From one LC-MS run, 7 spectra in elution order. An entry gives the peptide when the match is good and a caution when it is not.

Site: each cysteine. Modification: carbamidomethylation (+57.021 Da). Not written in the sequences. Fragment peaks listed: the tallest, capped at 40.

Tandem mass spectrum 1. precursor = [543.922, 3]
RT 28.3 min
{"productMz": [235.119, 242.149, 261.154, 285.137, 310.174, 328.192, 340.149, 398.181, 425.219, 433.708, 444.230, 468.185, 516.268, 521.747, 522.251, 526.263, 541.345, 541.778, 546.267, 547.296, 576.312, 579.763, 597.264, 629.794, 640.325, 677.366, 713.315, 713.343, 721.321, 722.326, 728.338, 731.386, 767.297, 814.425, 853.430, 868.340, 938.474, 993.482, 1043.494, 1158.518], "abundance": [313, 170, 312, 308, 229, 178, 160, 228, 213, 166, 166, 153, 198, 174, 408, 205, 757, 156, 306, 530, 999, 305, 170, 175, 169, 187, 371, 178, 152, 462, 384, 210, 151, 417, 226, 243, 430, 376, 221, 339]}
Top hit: SVGEVDGGDHTPFAGGK - 90%
Mods: none | Chemical formula: C69H104N20O26 | Precursor neutral mass: 1628.744 Da
Peak identities:
| m/z | ion |
|---|---|
| 261.154 | y3 |
| 522.251 | y11++ |
| 576.312 | y6 |
| 579.763 | y12++ |
| 677.366 | y7 |
| 713.315 | y15-H2O++ |
| 722.326 | y15++ |
| 814.425 | y8 |
| 1043.494 | y11 |
| 1158.518 | y12 |

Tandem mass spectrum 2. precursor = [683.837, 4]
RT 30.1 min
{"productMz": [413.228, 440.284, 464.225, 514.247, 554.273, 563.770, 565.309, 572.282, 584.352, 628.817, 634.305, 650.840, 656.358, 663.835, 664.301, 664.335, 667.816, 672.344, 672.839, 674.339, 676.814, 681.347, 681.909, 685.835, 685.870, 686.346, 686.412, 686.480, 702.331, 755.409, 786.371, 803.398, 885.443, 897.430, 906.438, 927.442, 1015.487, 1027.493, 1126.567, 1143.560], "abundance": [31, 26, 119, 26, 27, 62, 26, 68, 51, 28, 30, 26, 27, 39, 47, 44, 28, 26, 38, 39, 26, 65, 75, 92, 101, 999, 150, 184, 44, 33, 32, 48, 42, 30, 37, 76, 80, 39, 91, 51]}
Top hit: VENAKDEVEISATHHEPVISTPDSK - 60% / something unlisted - 40%
Precursor neutral mass: 2731.319 Da
Peak identities:
| m/z | ion |
|---|---|
| 554.273 | b15+++ |
| 634.305 | y6 |
| 786.371 | b7 |
| 803.398 | y15++ |
| 885.443 | b8 |

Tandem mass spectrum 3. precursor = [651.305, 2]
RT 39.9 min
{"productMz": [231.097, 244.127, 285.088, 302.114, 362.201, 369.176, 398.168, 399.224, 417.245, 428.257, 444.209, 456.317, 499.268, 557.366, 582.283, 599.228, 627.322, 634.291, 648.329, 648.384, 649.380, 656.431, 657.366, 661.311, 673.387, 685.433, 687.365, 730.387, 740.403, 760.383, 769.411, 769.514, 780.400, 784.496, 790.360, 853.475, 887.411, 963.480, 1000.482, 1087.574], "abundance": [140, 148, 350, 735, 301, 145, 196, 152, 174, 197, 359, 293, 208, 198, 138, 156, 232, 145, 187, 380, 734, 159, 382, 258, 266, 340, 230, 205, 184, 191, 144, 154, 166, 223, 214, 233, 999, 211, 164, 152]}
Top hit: WDLPEEDGAAAK - 90%
Mods: none | Chemical formula: C57H84N14O21 | Precursor neutral mass: 1300.595 Da
Peak identities:
| m/z | ion |
|---|---|
| 302.114 | b2 |
| 417.245 | y5 |
| 444.209 | y9++ |
| 599.228 | int PEEDGA |
| 661.311 | y7 |
| 790.360 | y8 |
| 887.411 | y9 |

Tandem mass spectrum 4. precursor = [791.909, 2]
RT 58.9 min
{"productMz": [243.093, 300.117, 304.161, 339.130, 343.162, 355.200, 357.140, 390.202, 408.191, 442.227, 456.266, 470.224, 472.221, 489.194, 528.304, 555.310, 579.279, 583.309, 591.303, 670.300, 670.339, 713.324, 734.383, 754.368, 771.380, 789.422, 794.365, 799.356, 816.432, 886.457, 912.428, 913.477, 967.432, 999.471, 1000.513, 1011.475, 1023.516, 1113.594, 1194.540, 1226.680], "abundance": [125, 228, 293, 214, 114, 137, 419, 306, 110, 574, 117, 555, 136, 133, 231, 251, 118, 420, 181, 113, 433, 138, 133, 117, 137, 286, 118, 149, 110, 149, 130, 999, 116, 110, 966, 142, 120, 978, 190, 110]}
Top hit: DPSGILSPYTYTLR - 99%
Mods: none | Chemical formula: C72H111N17O23 | Precursor neutral mass: 1581.803 Da
Peak identities:
| m/z | ion |
|---|---|
| 300.117 | b3 |
| 339.130 | b4-H2O |
| 355.200 | int PSGI |
| 357.140 | b4 |
| 442.227 | a5 |
| 470.224 | b5 |
| 555.310 | a6 |
| 583.309 | b6 |
| 670.339 | b7 |
| 816.432 | y6 |
| 913.477 | y7 |
| 1000.513 | y8 |
| 1113.594 | y9 |
| 1226.680 | y10 |

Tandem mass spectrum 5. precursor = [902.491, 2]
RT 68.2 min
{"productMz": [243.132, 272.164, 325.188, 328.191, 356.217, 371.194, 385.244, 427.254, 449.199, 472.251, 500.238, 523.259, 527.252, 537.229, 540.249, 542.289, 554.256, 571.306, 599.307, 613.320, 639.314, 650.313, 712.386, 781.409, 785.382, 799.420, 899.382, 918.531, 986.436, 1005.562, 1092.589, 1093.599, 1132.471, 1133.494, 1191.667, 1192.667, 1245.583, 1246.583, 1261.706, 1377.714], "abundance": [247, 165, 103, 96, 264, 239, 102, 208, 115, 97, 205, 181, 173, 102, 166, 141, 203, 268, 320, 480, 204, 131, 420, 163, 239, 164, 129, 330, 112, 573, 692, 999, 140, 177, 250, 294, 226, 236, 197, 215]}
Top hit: IELADAVSSPTVLDVFK - 99%
Mods: none | Chemical formula: C82H134N18O27 | Precursor neutral mass: 1802.967 Da
Peak identities:
| m/z | ion |
|---|---|
| 243.132 | b2 |
| 356.217 | b3 |
| 371.194 | int LADA |
| 427.254 | b4 |
| 542.289 | b5 |
| 613.320 | b6 |
| 712.386 | b7 |
| 781.409 | b8-H2O |
| 799.420 | b8 |
| 918.531 | y8 |
| 1005.562 | y9 |
| 1092.589 | y10 |
| 1191.667 | y11 |
| 1192.667 | y11 M+1 |
| 1377.714 | y13 |

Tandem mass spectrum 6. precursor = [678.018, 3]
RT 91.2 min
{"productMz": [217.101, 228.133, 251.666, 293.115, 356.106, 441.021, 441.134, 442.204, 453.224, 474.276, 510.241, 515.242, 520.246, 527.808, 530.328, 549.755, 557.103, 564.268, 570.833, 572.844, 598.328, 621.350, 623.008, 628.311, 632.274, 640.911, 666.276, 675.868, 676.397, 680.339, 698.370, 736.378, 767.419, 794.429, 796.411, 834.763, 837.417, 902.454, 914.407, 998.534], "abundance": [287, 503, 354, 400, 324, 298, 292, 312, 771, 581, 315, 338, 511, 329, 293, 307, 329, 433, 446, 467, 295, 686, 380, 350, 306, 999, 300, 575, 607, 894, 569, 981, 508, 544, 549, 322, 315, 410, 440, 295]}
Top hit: LNIDELLEENLDFWLR - 90%
Mods: none | Chemical formula: C93H142N22O29 | Precursor neutral mass: 2031.032 Da
Peak identities:
| m/z | ion |
|---|---|
| 228.133 | b2 |
| 474.276 | y3 |
| 621.350 | y4 |
| 698.370 | b6 |
| 736.378 | y5 |
| 794.429 | b7-NH3 |
| 837.417 | y13-H2O++ |

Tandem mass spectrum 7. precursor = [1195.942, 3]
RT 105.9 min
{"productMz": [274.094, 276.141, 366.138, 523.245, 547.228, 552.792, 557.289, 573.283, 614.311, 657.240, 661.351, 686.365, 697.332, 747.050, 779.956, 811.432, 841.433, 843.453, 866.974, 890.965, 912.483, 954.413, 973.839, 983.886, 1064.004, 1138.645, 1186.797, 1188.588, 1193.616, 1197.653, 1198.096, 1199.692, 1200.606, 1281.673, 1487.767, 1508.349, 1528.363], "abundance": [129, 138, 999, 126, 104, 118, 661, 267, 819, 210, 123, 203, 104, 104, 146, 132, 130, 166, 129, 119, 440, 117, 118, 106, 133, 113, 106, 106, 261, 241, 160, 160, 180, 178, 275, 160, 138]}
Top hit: ALVSDSLEPLIIEYAELTMDDILEANIGPDTPK - 60% / something unlisted - 40%
Precursor neutral mass: 3584.804 Da
Peak identities:
| m/z | ion |
|---|---|
| 557.289 | y5 |
| 573.283 | b6 |
| 614.311 | y6 |
| 686.365 | b7 |
| 841.433 | y8 |
| 912.483 | y9 |
| 1138.645 | b11 |

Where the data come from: The analysed material came from Arabidopsis thaliana. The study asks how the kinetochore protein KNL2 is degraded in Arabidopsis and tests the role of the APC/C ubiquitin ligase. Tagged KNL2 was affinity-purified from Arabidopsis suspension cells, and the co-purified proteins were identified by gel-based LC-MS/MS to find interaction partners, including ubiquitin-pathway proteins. Sample conditions: extract: IgG bead affinity purification, in-gel tryptic digest. The protease used was trypsin. MS/MS acquired on maXis.